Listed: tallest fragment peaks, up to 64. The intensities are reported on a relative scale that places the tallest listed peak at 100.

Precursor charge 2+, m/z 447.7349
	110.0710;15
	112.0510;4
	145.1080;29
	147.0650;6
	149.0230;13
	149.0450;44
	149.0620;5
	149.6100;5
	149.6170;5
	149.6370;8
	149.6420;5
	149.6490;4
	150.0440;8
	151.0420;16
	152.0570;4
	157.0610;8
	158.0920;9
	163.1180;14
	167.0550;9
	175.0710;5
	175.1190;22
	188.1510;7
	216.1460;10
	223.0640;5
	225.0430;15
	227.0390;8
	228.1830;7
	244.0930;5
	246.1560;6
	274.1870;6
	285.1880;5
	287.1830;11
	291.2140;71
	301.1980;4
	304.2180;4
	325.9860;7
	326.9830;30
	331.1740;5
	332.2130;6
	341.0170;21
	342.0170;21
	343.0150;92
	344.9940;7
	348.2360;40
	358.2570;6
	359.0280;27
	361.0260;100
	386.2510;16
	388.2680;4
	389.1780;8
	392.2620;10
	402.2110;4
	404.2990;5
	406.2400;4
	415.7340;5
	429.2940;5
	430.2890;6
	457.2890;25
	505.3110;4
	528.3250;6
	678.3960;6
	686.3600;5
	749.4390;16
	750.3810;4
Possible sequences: {"[iTRAQ4plex]-AAVAASSSS": 0.90}
Modifications: an iTRAQ 4-plex tag on the N-terminus
Formula: C33[13C]3H63N10[15N]O15
Mass error: -2.6 ppm
Neutral mass: 893.455 Da
Residues whose order the peaks leave open: none
Fragment assignments: 145.11 (tag ion); 175.07 (y2-H2O); 188.15 (a1); 216.15 (b1); 287.18 (b2); 358.26 (a3); 386.25 (b3); 429.29 (a4); 457.29 (b4); 528.33 (b5)

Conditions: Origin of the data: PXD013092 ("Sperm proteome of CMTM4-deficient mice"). Species: Mus musculus. Sample details: material: sperm; itraq mix: Cmtm4 knockout and wild type. Proteins were subjected to digestion with trypsin. MS instrument: Q Exactive.